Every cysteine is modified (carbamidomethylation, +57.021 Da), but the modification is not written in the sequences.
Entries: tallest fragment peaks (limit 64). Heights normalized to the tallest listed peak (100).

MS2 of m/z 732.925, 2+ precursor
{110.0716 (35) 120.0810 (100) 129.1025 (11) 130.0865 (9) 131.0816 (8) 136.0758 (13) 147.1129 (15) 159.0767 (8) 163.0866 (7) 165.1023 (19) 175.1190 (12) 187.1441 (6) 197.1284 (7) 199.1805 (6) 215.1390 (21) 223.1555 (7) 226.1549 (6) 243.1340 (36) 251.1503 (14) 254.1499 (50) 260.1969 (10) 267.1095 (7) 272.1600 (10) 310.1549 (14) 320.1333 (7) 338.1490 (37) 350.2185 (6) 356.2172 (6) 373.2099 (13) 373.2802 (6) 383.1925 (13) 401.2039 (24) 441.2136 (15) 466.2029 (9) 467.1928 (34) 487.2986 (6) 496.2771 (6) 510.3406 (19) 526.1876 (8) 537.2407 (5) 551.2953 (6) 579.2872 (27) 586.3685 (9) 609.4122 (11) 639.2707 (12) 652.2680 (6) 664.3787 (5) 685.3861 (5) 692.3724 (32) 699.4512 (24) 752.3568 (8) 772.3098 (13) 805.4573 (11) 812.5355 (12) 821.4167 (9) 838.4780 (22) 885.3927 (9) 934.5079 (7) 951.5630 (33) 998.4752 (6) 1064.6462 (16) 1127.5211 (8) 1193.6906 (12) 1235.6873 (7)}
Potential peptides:
1. GTIEIINDVHILK - 0.99
Modifications: none
Molecular formula: C66H113N17O20
Monoisotopic mass: 1463.8348 Da
Bonds covered: 10 of 12
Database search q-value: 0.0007
Observed mass: 1463.835 Da
Fragment assignments:
{110.0716 (35) [imm. H] 120.0810 (100) [none] 129.1025 (11) [y1-H2O] 130.0865 (9) [y1-NH3] 131.0816 (8) [a2] 136.0758 (13) [none] 147.1129 (15) [y1] 159.0767 (8) [b2] 163.0866 (7) [none] 165.1023 (19) [none] 175.1190 (12) [none] 187.1441 (6) [none] 197.1284 (7) [none] 199.1805 (6) [none] 215.1390 (21) [none] 223.1555 (7) [none] 226.1549 (6) [none] 243.1340 (36) [none] 251.1503 (14) [none] 254.1499 (50) [b3-H2O] 260.1969 (10) [y2] 267.1095 (7) [none] 272.1600 (10) [b3] 310.1549 (14) [none] 320.1333 (7) [none] 338.1490 (37) [none] 350.2185 (6) [int. VHI] 356.2172 (6) [int. IEI] 373.2099 (13) [a4] 373.2802 (6) [y3] 383.1925 (13) [b4-H2O] 401.2039 (24) [b4] 441.2136 (15) [none] 466.2029 (9) [int. NDVH] 467.1928 (34) [none] 487.2986 (6) [none] 496.2771 (6) [b5-H2O] 510.3406 (19) [y4] 526.1876 (8) [none] 537.2407 (5) [none] 551.2953 (6) [none] 579.2872 (27) [none] 586.3685 (9) [none] 609.4122 (11) [y5] 639.2707 (12) [none] 652.2680 (6) [none] 664.3787 (5) [none] 685.3861 (5) [none] 692.3724 (32) [none] 699.4512 (24) [none] 752.3568 (8) [none] 772.3098 (13) [none] 805.4573 (11) [none] 812.5355 (12) [none] 821.4167 (9) [none] 838.4780 (22) [y7] 885.3927 (9) [none] 934.5079 (7) [none] 951.5630 (33) [y8] 998.4752 (6) [none] 1064.6462 (16) [y9] 1127.5211 (8) [none] 1193.6906 (12) [y10] 1235.6873 (7) [none]}

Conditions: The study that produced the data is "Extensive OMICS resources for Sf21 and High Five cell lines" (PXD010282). Species in the dataset: Spodoptera frugiperda and Trichoplusia ni. Protease used: trypsin. Peaks come from MaxQuant's processed lists, in which most multiply charged fragments are given as 1+.